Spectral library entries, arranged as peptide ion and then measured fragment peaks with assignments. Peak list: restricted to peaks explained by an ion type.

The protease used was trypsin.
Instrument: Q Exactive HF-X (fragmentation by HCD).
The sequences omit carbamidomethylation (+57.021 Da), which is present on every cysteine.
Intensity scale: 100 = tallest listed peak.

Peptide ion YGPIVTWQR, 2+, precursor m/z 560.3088
136.08 68 imm Y
155.08 15 int. GP
175.12 12 y1
183.15 65 int. PI-CO
201.13 9 int. VT
211.15 32 int. PI
221.09 8 b2
268.17 11 int. GPI
318.15 10 b3
450.26 32 y7 2+
489.26 18 y3
590.31 67 y4
689.38 100 y5
802.47 28 y6
899.52 16 y7
956.55 20 y8
Estimated probability: 0.99

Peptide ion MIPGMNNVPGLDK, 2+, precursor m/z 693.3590
104.05 6 imm M
129.10 4 y1-H2O
130.09 4 y1-NH3
147.11 9 y1
155.08 13 int. PG
217.14 46 a2
245.14 8 b2
262.14 9 y2
286.13 5 int. PGM
383.20 7 int. PGLD
400.17 4 int. PGMN
432.25 4 y4
511.29 4 y5-H2O
514.21 4 int. PGMNN
529.31 54 y5
562.78 5 y11-NH3 2+
571.30 100 y11 2+
613.28 17 int. PGMNNV
628.38 6 y6
742.42 5 y7
856.46 8 y8
987.51 5 y9
1044.53 13 y10
1141.58 19 y11
Estimated probability: 0.99

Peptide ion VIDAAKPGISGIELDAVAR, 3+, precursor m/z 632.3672
175.12 7 y1
185.17 100 a2
187.07 8 int. DA
200.14 22 int. AK
213.16 28 b2
215.14 9 int. IE-CO
243.14 4 int. IE
246.16 7 y2
258.11 7 int. DAA
300.16 5 int. IDA
328.19 10 b3
345.23 5 y3
357.18 7 int. DAVA
416.27 22 y4
470.27 4 b5
531.30 24 y5
644.38 23 y6
649.37 14 y13 2+
713.41 10 y14 2+
748.93 4 y15 2+
773.43 30 y7
784.45 6 y16 2+
841.97 34 y17 2+
943.53 8 y9
1009.58 8 b11
1030.56 12 y10
1297.73 55 y13
Estimated probability: 0.99